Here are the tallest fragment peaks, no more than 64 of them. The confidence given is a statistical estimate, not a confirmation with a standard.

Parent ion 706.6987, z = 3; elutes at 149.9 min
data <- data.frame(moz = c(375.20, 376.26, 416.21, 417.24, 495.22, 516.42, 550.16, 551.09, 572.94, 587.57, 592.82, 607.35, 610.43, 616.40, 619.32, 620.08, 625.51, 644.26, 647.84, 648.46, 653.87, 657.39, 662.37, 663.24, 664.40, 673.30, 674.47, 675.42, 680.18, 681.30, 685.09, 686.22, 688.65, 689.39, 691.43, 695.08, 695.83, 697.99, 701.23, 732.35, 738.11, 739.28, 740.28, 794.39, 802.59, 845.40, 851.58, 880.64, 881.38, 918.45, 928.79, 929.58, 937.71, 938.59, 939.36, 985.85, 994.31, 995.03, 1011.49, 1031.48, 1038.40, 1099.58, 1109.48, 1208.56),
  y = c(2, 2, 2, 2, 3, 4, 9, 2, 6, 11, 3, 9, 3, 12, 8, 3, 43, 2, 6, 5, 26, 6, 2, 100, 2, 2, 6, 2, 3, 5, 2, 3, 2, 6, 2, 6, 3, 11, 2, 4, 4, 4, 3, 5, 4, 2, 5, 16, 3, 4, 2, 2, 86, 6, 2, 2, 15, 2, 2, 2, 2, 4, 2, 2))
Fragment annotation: [(516.42, "b8 2+"), (572.94, "b9 2+"), (607.35, "b10-H2O 2+"), (616.40, "b10 2+"), (738.11, "b12 2+"), (802.59, "b13 2+"), (880.64, "b14 2+"), (937.71, "b15 2+"), (994.31, "b16 2+"), (1031.48, "b8")]
Possible identities:
* [TMT6plex]-SVTEQGAELSNEERNLL (possible, 40%)

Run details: Source species: Rattus norvegicus. Sample conditions: strain: Han Wistar (RjHan:WI); time: 12 weeks on diet; diet: CDAA and CSAA animals mixed in one TMT plex. Protein digestion was performed with trypsin. Instrument: Orbitrap Fusion Lumos; fragmentation: CID. Expect fragment mass errors of up to 0.5 m/z.